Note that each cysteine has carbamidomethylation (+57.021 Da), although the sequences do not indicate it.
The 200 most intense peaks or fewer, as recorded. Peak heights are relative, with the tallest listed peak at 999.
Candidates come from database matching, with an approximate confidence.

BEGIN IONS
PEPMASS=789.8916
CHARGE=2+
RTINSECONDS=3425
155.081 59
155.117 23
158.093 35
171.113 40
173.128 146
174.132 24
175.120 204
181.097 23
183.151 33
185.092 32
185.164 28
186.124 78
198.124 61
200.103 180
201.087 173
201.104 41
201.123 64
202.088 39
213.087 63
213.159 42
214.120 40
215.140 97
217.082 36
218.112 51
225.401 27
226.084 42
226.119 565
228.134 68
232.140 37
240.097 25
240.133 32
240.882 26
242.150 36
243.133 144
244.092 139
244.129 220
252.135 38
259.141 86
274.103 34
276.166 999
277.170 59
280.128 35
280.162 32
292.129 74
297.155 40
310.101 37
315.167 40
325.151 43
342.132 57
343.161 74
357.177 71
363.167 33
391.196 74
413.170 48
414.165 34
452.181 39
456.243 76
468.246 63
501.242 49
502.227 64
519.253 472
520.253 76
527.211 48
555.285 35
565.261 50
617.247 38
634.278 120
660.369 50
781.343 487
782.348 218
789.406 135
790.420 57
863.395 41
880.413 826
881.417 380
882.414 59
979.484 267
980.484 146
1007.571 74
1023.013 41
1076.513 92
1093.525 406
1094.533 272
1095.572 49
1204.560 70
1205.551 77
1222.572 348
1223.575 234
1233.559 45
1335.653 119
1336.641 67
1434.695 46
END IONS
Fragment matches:
158.093: y1-17
175.120: y1
185.164: int(VL-28)
186.124: int(NV-28)
213.159: int(VL)
214.120: int(NV)
215.140: int(LE-28)
217.082: int(DT)
226.084: int(EN-18)
226.119: b3-18
243.133: int(LE)
244.092: int(EN)
244.129: b3
259.141: y2-17
276.166: y2
277.170: y2 isotope
325.151: int(ENV-18)
343.161: int(ENV)
357.177: int(LEN)
391.196: y3
456.243: int(VLEN)
468.246: b5-18
501.242: y4-18
502.227: y4-17
519.253: y4
520.253: y4 isotope
617.247: y5-17
634.278: y5
781.343: y6
782.348: y6 isotope
863.395: y7-17
880.413: y7
881.417: y7 isotope
882.414: y7 2nd isotope
979.484: y8
980.484: y8 isotope
1076.513: y9-17
1093.525: y9
1094.533: y9 isotope
1204.560: y10-18
1205.551: y10-17
1222.572: y10
1223.575: y10 isotope
1335.653: y11
Possible sequences:
  GSVLENVVFDQDTR, 99%
PTMs: none; Formula: C67H107N19O25; Calculated mass: 1577.7686 Da; Cleavages seen: 11 of 13; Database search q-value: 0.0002; Protein match: Phosphoenolpyruvate carboxykinase (ATP) (MMYC01_209539, A0A175VS81); Termini: one end was not made by the enzyme; Residues the ladder does not order: G1-V3

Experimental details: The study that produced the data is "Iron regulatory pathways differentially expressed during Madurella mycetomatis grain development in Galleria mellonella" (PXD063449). Organism: Madurella mycetomatis. Conditions of this sample: strain: MM55; material: mycelia; treatment: iron limitation; time: 7 days; medium: iron-deplete yeast nitrogen base with glucose and glutamine, pH 6.5; extract: SDS lysate, FASP tryptic digest. The protein sample was treated with trypsin for digestion. How were the spectra acquired? On Q Exactive, using HCD.